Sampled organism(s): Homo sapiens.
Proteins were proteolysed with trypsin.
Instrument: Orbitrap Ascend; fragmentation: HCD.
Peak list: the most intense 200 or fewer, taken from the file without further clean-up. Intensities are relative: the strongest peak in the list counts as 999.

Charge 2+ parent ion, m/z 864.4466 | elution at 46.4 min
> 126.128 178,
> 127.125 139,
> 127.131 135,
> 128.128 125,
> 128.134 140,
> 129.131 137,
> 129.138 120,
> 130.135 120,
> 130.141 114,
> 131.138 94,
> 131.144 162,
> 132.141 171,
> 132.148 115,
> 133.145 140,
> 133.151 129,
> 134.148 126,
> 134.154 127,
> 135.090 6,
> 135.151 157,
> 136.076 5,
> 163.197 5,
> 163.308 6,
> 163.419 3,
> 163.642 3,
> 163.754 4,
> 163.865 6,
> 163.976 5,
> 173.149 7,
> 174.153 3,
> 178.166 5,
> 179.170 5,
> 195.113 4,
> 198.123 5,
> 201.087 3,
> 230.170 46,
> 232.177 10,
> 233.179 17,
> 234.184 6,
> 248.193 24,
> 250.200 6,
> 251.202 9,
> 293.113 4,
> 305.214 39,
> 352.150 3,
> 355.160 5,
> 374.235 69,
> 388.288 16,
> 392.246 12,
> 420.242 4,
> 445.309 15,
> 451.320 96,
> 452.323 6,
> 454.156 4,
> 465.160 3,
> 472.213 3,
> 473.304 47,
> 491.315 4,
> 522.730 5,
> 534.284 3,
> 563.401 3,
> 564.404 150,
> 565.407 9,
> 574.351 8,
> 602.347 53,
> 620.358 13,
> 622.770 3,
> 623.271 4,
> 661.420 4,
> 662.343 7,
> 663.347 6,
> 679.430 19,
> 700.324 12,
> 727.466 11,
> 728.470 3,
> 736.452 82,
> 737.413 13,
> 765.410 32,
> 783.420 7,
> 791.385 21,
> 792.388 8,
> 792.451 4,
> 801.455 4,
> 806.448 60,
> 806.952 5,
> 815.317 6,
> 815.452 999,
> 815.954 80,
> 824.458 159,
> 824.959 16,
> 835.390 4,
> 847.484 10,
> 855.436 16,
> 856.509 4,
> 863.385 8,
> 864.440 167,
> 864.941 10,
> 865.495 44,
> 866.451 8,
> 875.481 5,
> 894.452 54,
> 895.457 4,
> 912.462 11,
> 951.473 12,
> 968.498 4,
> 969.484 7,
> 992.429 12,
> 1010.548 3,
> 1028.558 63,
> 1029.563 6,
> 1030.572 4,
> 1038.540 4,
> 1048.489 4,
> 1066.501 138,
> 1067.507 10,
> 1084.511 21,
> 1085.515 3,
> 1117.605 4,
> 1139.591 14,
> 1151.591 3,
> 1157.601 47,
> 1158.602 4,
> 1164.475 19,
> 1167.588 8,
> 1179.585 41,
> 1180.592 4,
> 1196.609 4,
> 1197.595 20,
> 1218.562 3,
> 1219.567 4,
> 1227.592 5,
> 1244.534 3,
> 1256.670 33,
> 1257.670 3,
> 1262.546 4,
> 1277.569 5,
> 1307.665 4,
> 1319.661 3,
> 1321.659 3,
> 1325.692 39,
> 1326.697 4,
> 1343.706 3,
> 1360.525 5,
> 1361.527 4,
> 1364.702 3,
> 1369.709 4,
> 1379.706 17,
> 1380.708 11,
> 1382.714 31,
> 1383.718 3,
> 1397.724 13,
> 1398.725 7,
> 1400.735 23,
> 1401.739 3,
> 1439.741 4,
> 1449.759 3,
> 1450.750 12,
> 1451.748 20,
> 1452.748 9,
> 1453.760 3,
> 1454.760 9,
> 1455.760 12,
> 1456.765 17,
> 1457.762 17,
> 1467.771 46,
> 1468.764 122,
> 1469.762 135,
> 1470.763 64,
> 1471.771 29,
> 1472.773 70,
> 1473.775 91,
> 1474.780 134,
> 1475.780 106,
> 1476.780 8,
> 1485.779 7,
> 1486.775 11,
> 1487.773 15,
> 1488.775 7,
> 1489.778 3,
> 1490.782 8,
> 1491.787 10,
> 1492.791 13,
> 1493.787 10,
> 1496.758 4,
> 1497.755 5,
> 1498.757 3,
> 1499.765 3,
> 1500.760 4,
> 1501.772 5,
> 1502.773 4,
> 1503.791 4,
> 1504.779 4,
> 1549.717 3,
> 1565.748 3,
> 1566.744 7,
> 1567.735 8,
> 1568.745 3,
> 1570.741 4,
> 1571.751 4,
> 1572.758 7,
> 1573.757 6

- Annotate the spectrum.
  451.320 = y1; 564.404 = y2; 679.430 = y3; 736.452 = y4; 1028.558 = y6; 1157.601 = y7; 1256.670 = y8; 472.213 = b1; 700.324 = b3; 992.429 = b5; 1164.475 = b7; 1277.569 = b8; 661.420 = y3-H2O; 847.484 = y5-H2O; 1010.548 = y6-H2O; 1139.591 = y7-H2O; 473.304 = b2-H3PO4; 602.347 = b3-H3PO4; 765.410 = b4-H3PO4; 894.452 = b5-H3PO4; 951.473 = b6-H3PO4; 1066.501 = b7-H3PO4; 1179.585 = b8-H3PO4; 815.452 = parent-H3PO4++; 855.436 = parent-H2O++; 864.440 = parent++; 293.113 = EY internal; 465.160 = YEGD internal; 136.076 = immonium Y; 305.214 = cleaved tag; 126.128 = tag reporter; 127.125 = tag reporter; 127.131 = tag reporter; 128.128 = tag reporter; 128.134 = tag reporter; 129.131 = tag reporter; 129.138 = tag reporter; 130.135 = tag reporter; 130.141 = tag reporter; 131.138 = tag reporter; 131.144 = tag reporter; 132.141 = tag reporter; 132.148 = tag reporter; 133.145 = tag reporter; 133.151 = tag reporter; 134.148 = tag reporter; 134.154 = tag reporter; 135.151 = tag reporter; 452.323 = y1 M+1; 565.407 = y2 M+1; 815.954 = parent-H3PO4++ M+1; 864.941 = parent++ M+1; 895.457 = b5-H3PO4 M+1; 1029.563 = y6 M+1; 1030.572 = y6 M+2; 1067.507 = b7-H3PO4 M+1; 1158.602 = y7 M+1; 1180.592 = b8-H3PO4 M+1; 1257.670 = y8 M+1

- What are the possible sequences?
  [TMTpro]-S[Phospho]VEYEGDLK[TMTpro]
Assignment confidence: fairly confident